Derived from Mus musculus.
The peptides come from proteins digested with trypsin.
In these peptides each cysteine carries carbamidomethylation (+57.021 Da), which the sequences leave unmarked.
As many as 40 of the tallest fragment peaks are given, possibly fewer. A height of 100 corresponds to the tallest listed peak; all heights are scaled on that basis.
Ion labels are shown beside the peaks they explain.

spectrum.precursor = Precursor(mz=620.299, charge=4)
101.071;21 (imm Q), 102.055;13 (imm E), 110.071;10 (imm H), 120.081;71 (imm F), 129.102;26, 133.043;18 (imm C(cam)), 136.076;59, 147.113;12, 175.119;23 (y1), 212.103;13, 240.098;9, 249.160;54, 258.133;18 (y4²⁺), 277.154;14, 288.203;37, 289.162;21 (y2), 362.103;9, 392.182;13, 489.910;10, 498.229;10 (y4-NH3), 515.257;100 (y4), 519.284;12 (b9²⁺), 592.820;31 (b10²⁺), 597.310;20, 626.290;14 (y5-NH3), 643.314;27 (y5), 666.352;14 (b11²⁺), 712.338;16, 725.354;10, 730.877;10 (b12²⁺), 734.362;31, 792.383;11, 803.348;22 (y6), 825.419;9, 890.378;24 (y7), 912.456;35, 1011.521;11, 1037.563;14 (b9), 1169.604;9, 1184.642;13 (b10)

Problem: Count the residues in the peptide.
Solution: Peptide length = 20 residues.

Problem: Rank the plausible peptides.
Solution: IKEHLTESVFFEQSCQPENR (99%)
Another precursor seems to contribute: LYDPNSGTVSLDGHDIR, 3+, precursor 620.30. Ions: b2 277.154, y2 288.203, b3 392.182, y5 597.310, y6 712.338, y7 825.419, y8 912.456, y9 1011.521